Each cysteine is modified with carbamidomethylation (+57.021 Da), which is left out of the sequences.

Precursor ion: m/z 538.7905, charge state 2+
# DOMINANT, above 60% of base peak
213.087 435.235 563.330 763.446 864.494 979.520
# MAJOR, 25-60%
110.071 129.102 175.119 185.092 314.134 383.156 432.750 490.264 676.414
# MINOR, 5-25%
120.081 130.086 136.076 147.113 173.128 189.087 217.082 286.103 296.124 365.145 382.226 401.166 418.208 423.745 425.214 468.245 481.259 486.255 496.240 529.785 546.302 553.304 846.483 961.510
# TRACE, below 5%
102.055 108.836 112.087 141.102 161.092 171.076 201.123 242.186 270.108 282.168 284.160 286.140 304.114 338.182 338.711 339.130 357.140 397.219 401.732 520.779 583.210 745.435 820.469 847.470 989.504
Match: PDTSIKPYR
Posterior probability: 99%
Modifications: none | Theoretical neutral mass: 1075.5662 Da | Precursor error: +0.2 ppm | Matched intensity: 85% | Protein: Fibrinogen beta chain (Fgb, Q8K0E8) | Protein's organism: Mus musculus | Observed mass: 1075.566 Da | Peptide ends: one end was not made by the enzyme
Matched peaks: R-NH3 immonium (112.087) | Y immonium (136.076) | internal TS-CO (161.092) | internal TS-H2O (171.076) | internal SI-CO (173.128) | y1 (175.119) | a2 (185.092) | internal TS (189.087) | internal SI (201.123) | b2 (213.087) | internal DT (217.082) | internal IK (242.186) | y4++ (282.168) | internal DTS-H2O (286.103) | a3 (286.140) | b3-H2O (296.124) | internal DTS (304.114) | b3 (314.134) | y2 (338.182) | y5++ (338.711) | y6++ (382.226) | b4-H2O (383.156) | b4 (401.166) | y3-NH3 (418.208) | y7-H2O++ (423.745) | y7++ (432.750) | y3 (435.235) | y8-H2O++ (481.259) | y8++ (490.264) | b5-H2O (496.240) | p-H2O++ (529.785) | y4-NH3 (546.302) | y4 (563.330) | y5 (676.414) | y6-H2O (745.435) | y6 (763.446) | y7-H2O (846.483) | y7-NH3 (847.470) | y7 (864.494) | y8-H2O (961.510) | y8 (979.520)

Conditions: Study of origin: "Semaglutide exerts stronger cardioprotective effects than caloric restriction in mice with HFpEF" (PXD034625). Sample: Mus musculus. Experimental condition: material: blood plasma. The sample was digested using trypsin. Fragmented using HCD.